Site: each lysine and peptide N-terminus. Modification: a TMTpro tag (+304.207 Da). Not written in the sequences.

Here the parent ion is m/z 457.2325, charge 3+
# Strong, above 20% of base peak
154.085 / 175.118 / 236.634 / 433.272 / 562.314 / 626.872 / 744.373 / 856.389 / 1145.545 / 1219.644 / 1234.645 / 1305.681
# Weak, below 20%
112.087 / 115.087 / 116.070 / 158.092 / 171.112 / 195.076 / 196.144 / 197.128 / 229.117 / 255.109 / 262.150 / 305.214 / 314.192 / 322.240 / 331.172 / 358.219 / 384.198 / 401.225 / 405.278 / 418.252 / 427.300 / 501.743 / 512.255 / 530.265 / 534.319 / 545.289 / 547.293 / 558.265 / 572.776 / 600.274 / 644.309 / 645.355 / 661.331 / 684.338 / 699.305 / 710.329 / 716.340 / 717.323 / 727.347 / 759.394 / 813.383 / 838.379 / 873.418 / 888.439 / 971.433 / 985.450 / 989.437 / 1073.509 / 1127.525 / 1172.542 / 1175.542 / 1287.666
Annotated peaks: immonium R-NH3 at 112.09; y1-NH3 at 158.09; y1 at 175.12; intact tag at 305.21; y2-NH3 at 314.19; y5^2+ at 331.17; y3-NH3 at 401.23; a1 at 405.28; y3 at 418.25; b1 at 433.27; y4-NH3 at 530.27; a2 at 534.32; b2-NH3 at 545.29; y4 at 547.29; b2 at 562.31; y5-NH3 at 644.31; b3-CH4SO at 645.36; y5 at 661.33; y6-CH4SO at 744.37; b4-CH4SO at 759.39; y7-CH4SO at 873.42; b5-CH4SO at 888.44
Possible identities:
* QEM(ox)NESRR, probability 99%
Mods: oxidation on M3 | Theoretical neutral mass: 1368.6741 Da | Precursor error: +1.2 ppm | Share of listed intensity explained: 35% | Bond coverage: 6 of 7 | Protein's organism: Mus musculus | Observed mass: 1368.676 Da

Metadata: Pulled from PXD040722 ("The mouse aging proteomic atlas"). The specimen is from Mus musculus. Sample details: strain: C57BL/6J; genotype: wild type; mixed in run: ages 6, 15, 24 and 30 months. Cleavage enzyme: trypsin. MS/MS acquired on Orbitrap Fusion Lumos.